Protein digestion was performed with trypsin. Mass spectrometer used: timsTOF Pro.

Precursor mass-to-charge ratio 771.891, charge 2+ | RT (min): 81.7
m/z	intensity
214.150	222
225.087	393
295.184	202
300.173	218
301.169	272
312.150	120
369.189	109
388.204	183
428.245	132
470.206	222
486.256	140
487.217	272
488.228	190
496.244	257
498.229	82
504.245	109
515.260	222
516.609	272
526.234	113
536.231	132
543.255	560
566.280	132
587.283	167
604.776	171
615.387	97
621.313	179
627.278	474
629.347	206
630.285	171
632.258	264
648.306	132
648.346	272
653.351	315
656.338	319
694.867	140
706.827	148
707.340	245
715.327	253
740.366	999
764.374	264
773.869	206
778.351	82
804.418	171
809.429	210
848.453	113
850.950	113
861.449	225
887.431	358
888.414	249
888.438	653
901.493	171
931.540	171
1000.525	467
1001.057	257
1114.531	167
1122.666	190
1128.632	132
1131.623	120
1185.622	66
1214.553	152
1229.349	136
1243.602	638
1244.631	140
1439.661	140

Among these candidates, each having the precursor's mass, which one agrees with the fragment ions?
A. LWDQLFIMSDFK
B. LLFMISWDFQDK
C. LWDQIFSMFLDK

LWDQLFIMSDFK (A). Counting the matched b and y ions gives 9 for A, 0 for B and 7 for C.

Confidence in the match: high
Explained peaks: 496.244 y4+, 627.278 y5+, 740.366 y6+, 887.431 y7+, 1000.525 y8+, 1243.602 y10+, 300.173 b2+, 543.255 b4+, 656.338 b5+, 706.827 y11-NH3++, 526.234 b4-NH3+, 515.260 a4+, 504.245 int. DQLF